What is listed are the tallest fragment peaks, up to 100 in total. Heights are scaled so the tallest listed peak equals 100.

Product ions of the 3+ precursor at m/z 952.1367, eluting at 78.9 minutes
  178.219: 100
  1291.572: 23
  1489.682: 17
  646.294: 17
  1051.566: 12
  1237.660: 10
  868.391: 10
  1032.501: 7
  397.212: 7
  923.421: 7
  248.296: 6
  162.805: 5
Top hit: VK[+114.0429]QQANEAFAC[+57.0215]QQWTQAIQLYSK
Match confidence: 0.60
Other candidates: other (confidence 0.40)
Peaks accounted for: 397.212 = y3 | 1051.566 = y9 | 1237.660 = y10 | 1489.682 = b12

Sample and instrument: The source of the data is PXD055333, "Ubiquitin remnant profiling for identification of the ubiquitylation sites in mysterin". Source organism: Homo sapiens. Sample details: strain: HEK293T; material: cells; genotype: mysterin RZ finger mutant (H4509A) overexpression; extract: K-ε-GG ubiquitin remnant peptide enrichment. Proteins were cut into peptides with trypsin. The instrument was Orbitrap Fusion Lumos, and the fragmentation method was HCD.